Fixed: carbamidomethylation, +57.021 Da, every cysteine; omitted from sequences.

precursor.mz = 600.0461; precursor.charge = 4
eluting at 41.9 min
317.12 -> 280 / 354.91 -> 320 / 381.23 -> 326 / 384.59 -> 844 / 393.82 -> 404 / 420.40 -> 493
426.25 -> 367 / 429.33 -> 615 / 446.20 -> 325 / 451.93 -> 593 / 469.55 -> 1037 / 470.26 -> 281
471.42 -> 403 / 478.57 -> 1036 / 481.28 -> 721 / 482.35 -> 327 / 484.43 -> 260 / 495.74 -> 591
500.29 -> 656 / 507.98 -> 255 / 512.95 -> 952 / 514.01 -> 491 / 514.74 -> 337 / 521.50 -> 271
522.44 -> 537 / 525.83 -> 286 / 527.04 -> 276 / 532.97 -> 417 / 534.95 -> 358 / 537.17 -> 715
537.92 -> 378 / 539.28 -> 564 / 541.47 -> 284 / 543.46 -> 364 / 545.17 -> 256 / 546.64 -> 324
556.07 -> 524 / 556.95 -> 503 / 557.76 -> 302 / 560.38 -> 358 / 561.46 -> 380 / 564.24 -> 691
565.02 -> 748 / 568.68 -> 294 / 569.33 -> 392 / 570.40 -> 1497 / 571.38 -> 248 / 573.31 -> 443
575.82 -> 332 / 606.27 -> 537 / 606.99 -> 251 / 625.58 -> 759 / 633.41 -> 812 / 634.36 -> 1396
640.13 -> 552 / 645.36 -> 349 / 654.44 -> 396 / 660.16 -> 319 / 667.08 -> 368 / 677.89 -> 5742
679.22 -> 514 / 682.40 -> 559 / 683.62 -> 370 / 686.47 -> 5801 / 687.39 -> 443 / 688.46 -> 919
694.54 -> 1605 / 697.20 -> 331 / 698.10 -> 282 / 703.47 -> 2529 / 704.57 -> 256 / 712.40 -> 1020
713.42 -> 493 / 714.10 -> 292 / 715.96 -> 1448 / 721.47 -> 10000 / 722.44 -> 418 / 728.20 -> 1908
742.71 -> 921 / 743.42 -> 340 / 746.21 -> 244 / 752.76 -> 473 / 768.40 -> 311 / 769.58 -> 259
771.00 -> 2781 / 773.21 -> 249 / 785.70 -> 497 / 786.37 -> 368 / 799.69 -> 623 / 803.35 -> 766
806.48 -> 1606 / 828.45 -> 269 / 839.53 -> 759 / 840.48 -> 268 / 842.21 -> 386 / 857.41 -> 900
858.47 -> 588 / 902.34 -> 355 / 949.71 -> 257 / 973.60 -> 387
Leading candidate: SQTPLSTAAVSSQDTASHGAPLDR
Conf.: near certain, 99%
Mods: none | Formula: C98H161N31O39 | Precursor error: -0.6 ppm | Matched intensity: 40% | Source protein: Regulating synaptic membrane exocytosis protein 1 (Rims1, Q99NE5) | Protein positions: 241-264 | Neutral mass: 2396.155 Da
Explained peaks: y4 at 500.29; y10 2+ at 512.95; y11 2+ at 570.40; y12 2+ at 634.36; y13 2+ at 677.89; y14 2+ at 721.47; y16 2+ at 806.48; y21 3+ at 694.54; y22 3+ at 728.20; b3 at 317.12; b8 at 786.37; b9 at 857.41; y14-H2O 2+ at 712.40; y15 2+ or y23 3+ at 771.00; b9 M+1 at 858.47

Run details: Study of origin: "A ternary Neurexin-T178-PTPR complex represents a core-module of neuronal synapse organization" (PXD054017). The study's record names Mus musculus and Rattus norvegicus. Sample conditions: material: brain membrane fraction; genotype: NRX3 knockout; treatment: affinity purification with anti-NRX3; method: Orbitrap Elite, CID top10. The enzyme used for digestion was trypsin. Peptide fragmentation: CID. Fragment masses are of low resolution, good to about 0.5 m/z.